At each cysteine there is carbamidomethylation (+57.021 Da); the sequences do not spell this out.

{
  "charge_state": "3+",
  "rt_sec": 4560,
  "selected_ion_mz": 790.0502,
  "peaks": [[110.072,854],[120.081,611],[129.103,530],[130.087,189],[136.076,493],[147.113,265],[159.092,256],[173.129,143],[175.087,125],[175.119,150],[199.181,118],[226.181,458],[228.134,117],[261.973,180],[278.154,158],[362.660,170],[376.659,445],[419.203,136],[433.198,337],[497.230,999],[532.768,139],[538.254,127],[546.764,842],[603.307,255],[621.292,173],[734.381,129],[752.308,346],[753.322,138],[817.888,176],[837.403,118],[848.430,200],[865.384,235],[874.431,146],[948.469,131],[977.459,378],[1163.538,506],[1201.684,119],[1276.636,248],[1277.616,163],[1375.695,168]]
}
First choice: NDRDNHIQVIWENILDDMK
Chance of being right: 99%
Mods: none
Molecular formula: C101H158N30O34S
Calculated monoisotopic mass: 2367.1277 Da
Cleavages seen: 10 of 18
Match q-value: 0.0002
Protein match: Metalloendopeptidase (c6ast3, A0AB32TRG5)
Location: 171-189
Residues whose order the peaks leave open: N1-H6, E12-N13, L15-D17
Annotated peaks: 110.072: immonium H, 129.103: y(1)-H2O, 130.087: y(1)-NH3, 147.113: y(1), 159.092: immonium W, 228.134: internal-QV, 278.154: y(2), 376.659: b(6)++, 433.198: b(7)++, 497.230: b(8)++, 538.254: b(9)-NH3++, 546.764: b(9)++, 603.307: b(10)++, 621.292: y(5), 734.381: y(6), 752.308: b(6), 817.888: b(13)++, 837.403: a(7), 865.384: b(7), 874.431: b(14)++, 977.459: y(8), 1163.538: y(9), 1276.636: y(10), 1375.695: y(11)

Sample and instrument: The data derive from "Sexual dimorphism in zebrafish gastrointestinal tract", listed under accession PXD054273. Taxon: Danio rerio. Recorded for this sample: material: gastrointestinal tract. Digest: trypsin. The peptide ions were fragmented by HCD; the mass spectrometer was Q Exactive HF.